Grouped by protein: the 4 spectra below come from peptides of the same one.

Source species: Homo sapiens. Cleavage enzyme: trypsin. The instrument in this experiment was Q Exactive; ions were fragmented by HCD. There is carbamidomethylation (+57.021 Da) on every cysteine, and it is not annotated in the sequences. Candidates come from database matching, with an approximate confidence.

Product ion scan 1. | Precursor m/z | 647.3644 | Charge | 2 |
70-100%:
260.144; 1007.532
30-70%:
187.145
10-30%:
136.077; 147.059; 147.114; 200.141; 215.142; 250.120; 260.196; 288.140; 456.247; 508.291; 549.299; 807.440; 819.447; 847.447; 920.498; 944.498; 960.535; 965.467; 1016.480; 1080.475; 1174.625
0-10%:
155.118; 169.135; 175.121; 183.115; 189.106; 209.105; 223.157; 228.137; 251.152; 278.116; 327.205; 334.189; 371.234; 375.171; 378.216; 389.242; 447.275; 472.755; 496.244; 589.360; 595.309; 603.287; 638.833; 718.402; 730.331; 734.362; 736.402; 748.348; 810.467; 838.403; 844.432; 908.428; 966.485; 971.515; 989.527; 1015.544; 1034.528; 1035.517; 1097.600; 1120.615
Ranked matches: {"PVHLITEEDLK": "90%"}
Identified fragments:
* 147.114 = y1
* 169.135 = a2
* 260.196 = y2
* 334.189 = b3
* 447.275 = b4
* 549.299 = y9^2
* 734.362 = y6
* 847.447 = y7
* 960.535 = y8
* 1034.528 = b9
* 1097.600 = y9

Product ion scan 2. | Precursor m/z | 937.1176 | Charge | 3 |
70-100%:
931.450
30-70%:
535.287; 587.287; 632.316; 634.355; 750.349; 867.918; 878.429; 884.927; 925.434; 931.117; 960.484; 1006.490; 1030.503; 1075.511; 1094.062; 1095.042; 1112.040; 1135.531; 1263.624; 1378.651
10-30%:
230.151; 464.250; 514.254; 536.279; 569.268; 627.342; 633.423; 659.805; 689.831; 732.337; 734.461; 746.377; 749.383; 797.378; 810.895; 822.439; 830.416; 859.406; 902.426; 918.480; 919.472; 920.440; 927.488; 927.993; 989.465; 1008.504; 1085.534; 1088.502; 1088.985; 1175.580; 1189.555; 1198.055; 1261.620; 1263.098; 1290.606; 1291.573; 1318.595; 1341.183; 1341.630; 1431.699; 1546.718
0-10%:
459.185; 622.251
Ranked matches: {"KTGQGDYPLN[Deamidated]NELDKEQEDVASTTR": "98%"}
Identified fragments:
* 230.151 = b2
* 464.250 = y4
* 535.287 = y5
* 569.268 = b6-H2O
* 587.287 = b6
* 632.316 = y11^2
* 634.355 = y6
* 659.805 = b12^2
* 689.831 = y12^2
* 732.337 = b7-H2O
* 746.377 = y13^2
* 749.383 = y7
* 750.349 = b7
* 810.895 = y14^2
* 859.406 = y15-NH3^2
* 867.918 = y15^2
* 878.429 = y8
* 902.426 = b16^2
* 925.434 = y16^2
* 931.117 = parent-H2O^3
* 931.450 = parent-NH3^3
* 960.484 = b9
* 989.465 = y9-NH3
* 1006.490 = y9
* 1030.503 = y18^2
* 1075.511 = b10
* 1088.502 = b19^2
* 1112.040 = y19^2
* 1135.531 = y10
* 1189.555 = b11
* 1198.055 = y21^2
* 1263.624 = y11
* 1290.606 = y23^2
* 1318.595 = b12
* 1378.651 = y12
* 1431.699 = b13
* 1546.718 = b14

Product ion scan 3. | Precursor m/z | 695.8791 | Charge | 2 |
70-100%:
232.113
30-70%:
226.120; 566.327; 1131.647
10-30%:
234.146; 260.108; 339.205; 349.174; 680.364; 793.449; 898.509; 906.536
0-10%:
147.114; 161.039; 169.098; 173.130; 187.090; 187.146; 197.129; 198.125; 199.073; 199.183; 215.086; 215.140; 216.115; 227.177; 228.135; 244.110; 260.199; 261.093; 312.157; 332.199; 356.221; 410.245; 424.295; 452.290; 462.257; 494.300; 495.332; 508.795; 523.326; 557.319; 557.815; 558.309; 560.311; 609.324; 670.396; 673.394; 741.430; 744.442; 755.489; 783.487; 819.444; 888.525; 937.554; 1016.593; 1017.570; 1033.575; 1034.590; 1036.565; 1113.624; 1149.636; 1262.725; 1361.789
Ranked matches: {"CVPQIIAFLN[Deamidated]SK": "99%"}
Identified fragments:
* 147.114 = y1
* 197.129 = int(VP)
* 198.125 = int(PQ-CO)
* 199.183 = int(II-CO)
* 226.120 = int(PQ)
* 227.177 = int(II)
* 232.113 = a2
* 234.146 = y2
* 260.108 = b2
* 332.199 = int(IAF)
* 339.205 = int(PQI)
* 349.174 = y3
* 452.290 = int(PQII)
* 462.257 = y4
* 508.795 = y9-H2O^2
* 523.326 = int(PQIIA)
* 557.319 = y10-H2O^2
* 557.815 = y10-NH3^2
* 566.327 = y10^2
* 609.324 = y5
* 670.396 = int(PQIIAF)
* 680.364 = y6
* 793.449 = y7
* 888.525 = y8-H2O
* 906.536 = y8
* 1017.570 = y9-NH3
* 1034.590 = y9
* 1131.647 = y10

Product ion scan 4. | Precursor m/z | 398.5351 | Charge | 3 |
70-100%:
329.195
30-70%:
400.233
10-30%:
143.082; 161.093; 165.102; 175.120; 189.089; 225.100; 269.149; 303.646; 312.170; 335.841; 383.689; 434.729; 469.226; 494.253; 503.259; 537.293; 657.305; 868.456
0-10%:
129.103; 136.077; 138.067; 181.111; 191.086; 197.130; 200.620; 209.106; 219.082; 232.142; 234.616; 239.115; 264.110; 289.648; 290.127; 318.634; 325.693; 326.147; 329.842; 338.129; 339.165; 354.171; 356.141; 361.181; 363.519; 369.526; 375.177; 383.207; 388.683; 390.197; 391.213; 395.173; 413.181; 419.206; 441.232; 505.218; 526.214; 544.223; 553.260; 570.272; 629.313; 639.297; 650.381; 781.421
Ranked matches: {"STHSMLHAPGR": "99%"}
Identified fragments:
* 161.093 = a2
* 165.102 = y3^2
* 175.120 = y1
* 181.111 = int(HA-CO)
* 189.089 = b2
* 191.086 = int(SM-CO)
* 200.620 = y4^2
* 209.106 = int(HA)
* 219.082 = int(SM)
* 225.100 = int(HS)
* 232.142 = y2
* 239.115 = int(TH)
* 269.149 = y5^2
* 312.170 = y3-NH3
* 325.693 = y6^2
* 326.147 = b3
* 329.195 = y3
* 335.841 = y9^3
* 338.129 = int(HSM-H2O)
* 356.141 = int(HSM)
* 369.526 = y10^3
* 383.207 = y4-NH3
* 388.683 = b7-H2O^2
* 391.213 = y7^2
* 395.173 = b4-H2O
* 400.233 = y4
* 413.181 = b4
* 434.729 = y8^2
* 469.226 = int(HSML)
* 494.253 = y9-H2O^2
* 503.259 = y9^2
* 526.214 = b5-H2O
* 537.293 = y5
* 544.223 = b5
* 629.313 = a6
* 639.297 = b6-H2O
* 650.381 = y6
* 657.305 = b6
* 781.421 = y7
* 868.456 = y8

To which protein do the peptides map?
E3 UFM1-protein ligase 1 (UFL1, O94874).

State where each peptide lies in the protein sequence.
PVHLITEEDLK (392-402), STHSMLHAPGR (697-707), CVPQIIAFLNSK (708-719), KTGQGDYPLNNELDKEQEDVASTTR (745-769).

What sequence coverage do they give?
Residues covered: 59; residues in the protein: 794; coverage: 7%.